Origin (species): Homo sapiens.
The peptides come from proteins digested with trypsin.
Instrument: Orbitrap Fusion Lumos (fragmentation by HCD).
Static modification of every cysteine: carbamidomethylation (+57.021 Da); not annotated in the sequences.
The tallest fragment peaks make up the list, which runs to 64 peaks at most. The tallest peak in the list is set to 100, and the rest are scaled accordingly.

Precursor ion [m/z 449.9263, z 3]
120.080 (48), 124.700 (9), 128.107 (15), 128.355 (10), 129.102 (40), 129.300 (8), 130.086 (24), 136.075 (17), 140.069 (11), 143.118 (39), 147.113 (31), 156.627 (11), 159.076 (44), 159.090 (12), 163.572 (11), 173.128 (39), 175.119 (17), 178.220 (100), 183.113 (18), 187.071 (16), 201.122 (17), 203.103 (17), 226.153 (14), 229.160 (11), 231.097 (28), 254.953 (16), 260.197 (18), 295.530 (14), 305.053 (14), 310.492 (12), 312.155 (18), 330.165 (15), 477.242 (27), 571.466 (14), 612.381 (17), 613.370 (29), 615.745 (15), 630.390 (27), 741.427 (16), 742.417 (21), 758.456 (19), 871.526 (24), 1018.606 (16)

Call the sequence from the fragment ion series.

Precursor neutral mass is 1346.757 Da (m/z 449.9263, charge state 3+).

y ladder as read from the C-terminus, with water plus a proton (19.018) as the base:
y1 147.113: +128.095 = K
y2 260.197: +113.084 = L/I
y 630.390: +370.193 = an unresolved gap
y 758.456: +128.066 = Q
y 871.526: +113.070 = L/I
y 1018.606: +147.080 = F
Last y ion to whole peptide (MH+): 329.16 = an unresolved gap

b ladder from the N-terminus, baseline proton = 1.007:
b2 201.122: +200.115 = a gap, perhaps L/I + S, or T + V
b3 330.165: +129.043 = E
b4 477.242: +147.077 = F

These steps get as far as [200.115]EFLQ[370.193]LK, leaving the gaps open. Leu and Ile weigh the same, so both are written L.

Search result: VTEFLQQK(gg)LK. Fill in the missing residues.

The gap of 200.115 is VT, calculated 200.116.
The gap of 370.193 is QK(gg), calculated 370.196.
Peptide mass: 1346.756 Da (calculated).

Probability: 99%
Assignments:
immonium F: 120.080
y1-18: 129.102
y1-17: 130.086
y1: 147.113
a2: 173.128
b2-18: 183.113
b2: 201.122
TE-28 internal: 203.103
TE internal: 231.097
y2: 260.197
b3-18: 312.155
b3: 330.165
b4: 477.242
y4-18: 612.381
y4-17: 613.370
y4: 630.390
y5-17: 741.427
y5: 758.456
y6: 871.526
y7: 1018.606